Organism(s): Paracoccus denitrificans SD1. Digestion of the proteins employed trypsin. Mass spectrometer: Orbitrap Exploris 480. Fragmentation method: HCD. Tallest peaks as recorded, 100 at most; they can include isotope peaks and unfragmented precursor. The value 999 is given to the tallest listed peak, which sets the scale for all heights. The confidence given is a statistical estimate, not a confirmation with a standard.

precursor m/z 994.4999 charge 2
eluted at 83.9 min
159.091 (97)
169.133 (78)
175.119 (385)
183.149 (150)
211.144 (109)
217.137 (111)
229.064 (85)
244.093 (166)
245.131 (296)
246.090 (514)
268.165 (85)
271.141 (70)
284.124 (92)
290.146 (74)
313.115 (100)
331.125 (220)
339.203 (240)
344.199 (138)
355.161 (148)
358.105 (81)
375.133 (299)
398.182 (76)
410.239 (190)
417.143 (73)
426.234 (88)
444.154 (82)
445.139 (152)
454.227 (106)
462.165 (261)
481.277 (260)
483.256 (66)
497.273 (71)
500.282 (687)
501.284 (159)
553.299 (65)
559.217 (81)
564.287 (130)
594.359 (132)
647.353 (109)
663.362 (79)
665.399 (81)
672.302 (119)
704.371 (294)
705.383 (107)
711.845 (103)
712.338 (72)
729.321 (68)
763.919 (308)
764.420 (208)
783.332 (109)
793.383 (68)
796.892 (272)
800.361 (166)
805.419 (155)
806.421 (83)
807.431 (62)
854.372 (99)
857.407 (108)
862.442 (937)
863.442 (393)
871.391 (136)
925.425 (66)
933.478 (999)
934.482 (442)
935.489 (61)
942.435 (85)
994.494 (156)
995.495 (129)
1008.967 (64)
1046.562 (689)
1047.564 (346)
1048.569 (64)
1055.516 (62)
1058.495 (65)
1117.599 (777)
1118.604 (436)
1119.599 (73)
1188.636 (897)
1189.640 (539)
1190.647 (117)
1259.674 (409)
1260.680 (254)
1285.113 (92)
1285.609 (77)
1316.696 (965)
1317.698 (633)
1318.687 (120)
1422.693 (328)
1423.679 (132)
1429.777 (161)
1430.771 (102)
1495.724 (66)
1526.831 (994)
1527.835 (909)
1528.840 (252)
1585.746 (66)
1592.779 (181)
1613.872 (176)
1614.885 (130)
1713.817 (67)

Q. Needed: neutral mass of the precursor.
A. 1986.985 Da; that is (m/z − 1.00728) times 2.

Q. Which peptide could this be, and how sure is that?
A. MNESPLGAAALAGTGFPIDR
Assignment confidence: almost certain, 99%

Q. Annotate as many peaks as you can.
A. [(175.119, "y(1)"), (183.149, "int. PL-CO"), (211.144, "int. PL"), (229.064, "b(2)-NH3"), (244.093, "int. NE"), (246.090, "b(2)"), (268.165, "int. PLG"), (271.141, "int. GAAA"), (290.146, "y(2)"), (313.115, "int. NES-H2O"), (331.125, "int. NES"), (339.203, "int. PLGA"), (358.105, "b(3)-NH3"), (375.133, "b(3)"), (410.239, "int. PLGAA"), (444.154, "b(4)-H2O"), (445.139, "b(4)-NH3"), (462.165, "b(4)"), (481.277, "int. PLGAAA"), (483.256, "y(4)-NH3"), (500.282, "y(4)"), (501.284, "y(4)+i"), (559.217, "b(5)"), (647.353, "y(5)"), (672.302, "b(6)"), (704.371, "y(6)"), (729.321, "b(7)"), (763.919, "y(16)^2"), (764.420, "y(16)^2+i"), (783.332, "b(8)-NH3"), (800.361, "b(8)"), (805.419, "y(7)"), (806.421, "y(7)+i"), (807.431, "y(7)+2i"), (854.372, "b(9)-NH3"), (862.442, "y(8)"), (863.442, "y(8)+i"), (871.391, "b(9)"), (933.478, "y(9)"), (934.482, "y(9)+i"), (935.489, "y(9)+2i"), (942.435, "b(10)"), (994.494, "parent^2"), (1046.562, "y(10)"), (1047.564, "y(10)+i"), (1048.569, "y(10)+2i"), (1055.516, "b(11)"), (1117.599, "y(11)"), (1118.604, "y(11)+i"), (1119.599, "y(11)+2i"), (1188.636, "y(12)"), (1189.640, "y(12)+i"), (1190.647, "y(12)+2i"), (1259.674, "y(13)"), (1260.680, "y(13)+i"), (1316.696, "y(14)"), (1317.698, "y(14)+i"), (1429.777, "y(15)"), (1430.771, "y(15)+i"), (1526.831, "y(16)"), (1527.835, "y(16)+i"), (1528.840, "y(16)+2i"), (1613.872, "y(17)"), (1614.885, "y(17)+i")]

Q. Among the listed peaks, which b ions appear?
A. b2, b3, b4, b5, b6, b7, b8, b9, b10 and b11.

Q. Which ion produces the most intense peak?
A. The ion at m/z 933.478 is y(9), corresponding to the last 9 residues (AGTGFPIDR), charge 1+.